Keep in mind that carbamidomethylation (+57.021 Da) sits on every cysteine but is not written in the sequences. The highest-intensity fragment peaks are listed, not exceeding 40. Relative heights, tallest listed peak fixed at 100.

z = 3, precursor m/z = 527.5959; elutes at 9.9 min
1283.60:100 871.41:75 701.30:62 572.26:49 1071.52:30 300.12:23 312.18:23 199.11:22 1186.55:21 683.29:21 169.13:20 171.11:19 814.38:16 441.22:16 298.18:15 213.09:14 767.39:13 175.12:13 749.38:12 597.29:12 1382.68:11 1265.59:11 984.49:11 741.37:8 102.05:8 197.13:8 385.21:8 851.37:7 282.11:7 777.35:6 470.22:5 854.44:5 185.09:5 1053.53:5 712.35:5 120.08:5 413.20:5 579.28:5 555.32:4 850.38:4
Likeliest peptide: TPVPDSLGLEMEHR, probability 0.99
Modifications: none
Calculated monoisotopic mass: 1579.7664 Da
Backbone bonds with an ion: 12 of 13
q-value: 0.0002
Residues the ladder does not order: T1-P2
Identified fragments:
1283.60	y11
871.41	y7
701.30	y5
572.26	y4
1071.52	y9
300.12	int. PDS
312.18	y2
199.11	b2
1186.55	y10
683.29	y5-H2O
169.13	int. PV-CO
171.11	a2
814.38	y6
441.22	y3
298.18	b3
213.09	int. PD
767.39	b8
175.12	y1
749.38	b8-H2O
597.29	b6
1382.68	y12
1265.59	y11-H2O
984.49	y8
102.05	imm E
197.13	int. PV
282.11	int. PDS-H2O
470.22	int. PDSLG
185.09	int. PD-CO
413.20	int. PDSL
579.28	b6-H2O

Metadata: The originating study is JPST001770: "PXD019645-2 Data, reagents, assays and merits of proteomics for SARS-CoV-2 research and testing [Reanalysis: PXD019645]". The digestion used trypsin. These spectra were measured on Orbitrap Fusion Lumos.